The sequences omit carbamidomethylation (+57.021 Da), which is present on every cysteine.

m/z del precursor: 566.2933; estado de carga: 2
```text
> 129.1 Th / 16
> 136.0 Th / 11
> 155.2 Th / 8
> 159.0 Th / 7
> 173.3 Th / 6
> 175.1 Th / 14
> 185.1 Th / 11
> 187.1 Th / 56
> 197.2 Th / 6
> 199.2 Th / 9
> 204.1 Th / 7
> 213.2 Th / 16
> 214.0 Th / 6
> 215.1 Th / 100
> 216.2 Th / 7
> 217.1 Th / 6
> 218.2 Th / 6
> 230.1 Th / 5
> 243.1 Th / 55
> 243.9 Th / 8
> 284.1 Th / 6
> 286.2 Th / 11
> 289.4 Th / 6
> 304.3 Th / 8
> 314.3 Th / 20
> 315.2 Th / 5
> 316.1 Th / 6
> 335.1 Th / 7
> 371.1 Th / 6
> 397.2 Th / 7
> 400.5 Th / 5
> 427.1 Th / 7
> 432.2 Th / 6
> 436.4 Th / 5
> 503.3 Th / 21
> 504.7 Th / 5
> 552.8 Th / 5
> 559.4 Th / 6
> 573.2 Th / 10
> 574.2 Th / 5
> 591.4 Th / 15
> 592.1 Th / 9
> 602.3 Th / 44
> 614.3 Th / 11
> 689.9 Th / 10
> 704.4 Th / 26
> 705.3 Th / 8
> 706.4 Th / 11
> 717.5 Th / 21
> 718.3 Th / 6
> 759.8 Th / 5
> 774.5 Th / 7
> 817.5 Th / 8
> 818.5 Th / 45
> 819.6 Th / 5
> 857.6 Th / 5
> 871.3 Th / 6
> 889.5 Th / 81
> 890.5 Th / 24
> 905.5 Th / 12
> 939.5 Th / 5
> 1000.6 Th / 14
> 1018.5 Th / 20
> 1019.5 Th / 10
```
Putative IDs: {"IEATDVAAWR": "high, 99%"}
Modifications: none | Precursor mass error: +0.0 ppm | Matched intensity: 56% | Bonds covered: 8 of 9 | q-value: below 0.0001 | Species: Mycolicibacterium smegmatis | Order taken from the database: A8-W9
Fragment assignments: {"W immonium": 159.0, "y1": 175.1, "a2": 215.1, "b2": 243.1, "a3": 286.2, "b3": 314.3, "b4-H2O": 397.2, "y3": 432.2, "y4": 503.3, "y5": 602.3, "y6": 717.5, "y6 isotope": 718.3, "y7": 818.5, "y7 isotope": 819.6, "y8": 889.5, "y8 isotope": 890.5, "b9-H2O": 939.5, "y9-H2O": 1000.6, "y9": 1018.5, "y9 isotope": 1019.5}

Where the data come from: Sample organism: Mycolicibacterium smegmatis. Sample conditions: material: whole cells; medium: Middlebrook 7H9; time: mid-exponential phase (OD600 0.8); genotype: wild type. The protease used was trypsin. Source instrument: Orbitrap Fusion. The fragment scans are low resolution (about ±0.5 m/z).